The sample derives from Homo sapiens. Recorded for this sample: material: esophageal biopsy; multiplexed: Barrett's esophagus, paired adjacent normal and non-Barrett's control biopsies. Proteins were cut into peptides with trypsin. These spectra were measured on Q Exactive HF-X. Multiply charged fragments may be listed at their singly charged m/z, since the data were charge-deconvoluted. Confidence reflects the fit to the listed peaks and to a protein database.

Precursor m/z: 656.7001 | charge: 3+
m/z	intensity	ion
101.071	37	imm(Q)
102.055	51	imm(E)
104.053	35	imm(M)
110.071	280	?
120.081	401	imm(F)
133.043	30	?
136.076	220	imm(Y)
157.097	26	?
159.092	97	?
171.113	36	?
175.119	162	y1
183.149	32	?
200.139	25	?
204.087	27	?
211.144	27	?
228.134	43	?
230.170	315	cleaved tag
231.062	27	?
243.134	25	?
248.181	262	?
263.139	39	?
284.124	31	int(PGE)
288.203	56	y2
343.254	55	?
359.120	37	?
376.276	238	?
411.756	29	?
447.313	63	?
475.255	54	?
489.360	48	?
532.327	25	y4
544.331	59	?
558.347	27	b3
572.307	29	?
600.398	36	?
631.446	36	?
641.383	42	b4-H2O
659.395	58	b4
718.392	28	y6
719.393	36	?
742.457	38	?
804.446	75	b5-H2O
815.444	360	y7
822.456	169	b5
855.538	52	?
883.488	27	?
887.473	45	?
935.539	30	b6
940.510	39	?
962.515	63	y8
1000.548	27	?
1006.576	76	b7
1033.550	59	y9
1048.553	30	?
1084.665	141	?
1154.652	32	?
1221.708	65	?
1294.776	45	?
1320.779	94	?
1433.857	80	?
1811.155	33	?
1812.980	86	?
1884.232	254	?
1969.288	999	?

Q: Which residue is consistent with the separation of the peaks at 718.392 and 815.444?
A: The match is proline (P): gap 97.052, residue mass 97.053.

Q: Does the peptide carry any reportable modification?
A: Yes, record a TMT 6/10/11-plex tag on the N-terminus.

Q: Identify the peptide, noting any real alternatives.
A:
#1 [+229.1629]-TQVTYLAFPGEMLLR (very strong)

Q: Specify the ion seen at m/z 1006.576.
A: mz=1006.576; ion=b7; description=the first 7 residues (TQVTYLA), charge 1+